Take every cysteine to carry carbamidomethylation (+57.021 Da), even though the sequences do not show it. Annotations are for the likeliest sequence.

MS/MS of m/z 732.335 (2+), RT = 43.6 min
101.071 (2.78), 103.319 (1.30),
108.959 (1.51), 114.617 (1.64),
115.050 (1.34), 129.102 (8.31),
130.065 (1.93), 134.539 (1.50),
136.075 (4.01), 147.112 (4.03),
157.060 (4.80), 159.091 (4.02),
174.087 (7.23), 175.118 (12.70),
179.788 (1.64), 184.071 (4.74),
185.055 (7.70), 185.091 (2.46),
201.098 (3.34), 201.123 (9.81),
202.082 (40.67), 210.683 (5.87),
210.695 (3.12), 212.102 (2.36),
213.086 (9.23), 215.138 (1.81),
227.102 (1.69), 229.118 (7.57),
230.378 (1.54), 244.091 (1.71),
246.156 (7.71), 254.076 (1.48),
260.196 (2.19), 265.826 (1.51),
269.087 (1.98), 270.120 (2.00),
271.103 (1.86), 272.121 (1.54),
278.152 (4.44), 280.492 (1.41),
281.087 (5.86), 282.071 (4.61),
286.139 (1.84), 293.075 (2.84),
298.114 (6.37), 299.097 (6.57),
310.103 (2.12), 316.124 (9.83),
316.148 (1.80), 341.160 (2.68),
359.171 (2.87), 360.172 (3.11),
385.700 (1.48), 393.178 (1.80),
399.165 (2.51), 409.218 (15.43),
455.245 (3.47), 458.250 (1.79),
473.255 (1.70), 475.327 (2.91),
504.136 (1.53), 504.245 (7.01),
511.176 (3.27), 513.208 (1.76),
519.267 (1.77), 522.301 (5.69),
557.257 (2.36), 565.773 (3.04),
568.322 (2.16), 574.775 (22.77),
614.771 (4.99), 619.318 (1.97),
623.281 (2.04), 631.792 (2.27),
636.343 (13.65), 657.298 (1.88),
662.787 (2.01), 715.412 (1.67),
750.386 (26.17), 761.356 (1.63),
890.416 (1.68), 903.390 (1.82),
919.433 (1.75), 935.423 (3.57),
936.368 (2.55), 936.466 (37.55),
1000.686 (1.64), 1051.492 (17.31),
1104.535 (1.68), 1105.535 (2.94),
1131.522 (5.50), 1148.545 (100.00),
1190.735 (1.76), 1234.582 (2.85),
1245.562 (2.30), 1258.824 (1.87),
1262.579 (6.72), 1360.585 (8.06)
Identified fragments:
ion	m/z
y1 +R	175.118
y2 +A	246.156
y3 +Y	409.218
y4 +L	522.301
y5 +N	636.343
y6 +N	750.386
y7 +W	936.466
y8 +D	1051.492
y9 +P	1148.545
y9++	574.775
y10 +N	1262.579
y10++	631.792
b2 +NS	202.082
b3 +N	316.124
y5-NH3	619.318
y7-NH3	919.433
y9-NH3	1131.522
y9-H2O++	565.773
y10-NH3	1245.562
y10-NH3++	623.281
b2-H2O	184.071
b2-NH3	185.055
b3-H2O	298.114
b3-NH3	299.097
b5-NH3	511.176
a2	174.087
internal PD-CO	185.091
internal NP	212.102
internal PD	213.086
internal PDW	399.165
internal NPDW	513.208
immonium Y	136.075
immonium W	159.091
Best match: NSNPDWNNLYAR
Confidence: 99%
Alternative assignments: nothing close
Mods: none; Chemical formula: C63H90N20O21; Monoisotopic mass: 1462.6589 Da; Matched intensity: 68%; Protein: Uncharacterized protein YMR196W-like isoform X1 (LOC116293963, A0A6P8HXD4); Precursor neutral mass: 1462.655 Da

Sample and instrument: Source species: Actinia fragacea. Sample conditions: material: nematocysts; extract: SDT buffer protein extract, trypsin digest. Peptides were generated by digestion with trypsin. Data were collected on Q Exactive HF.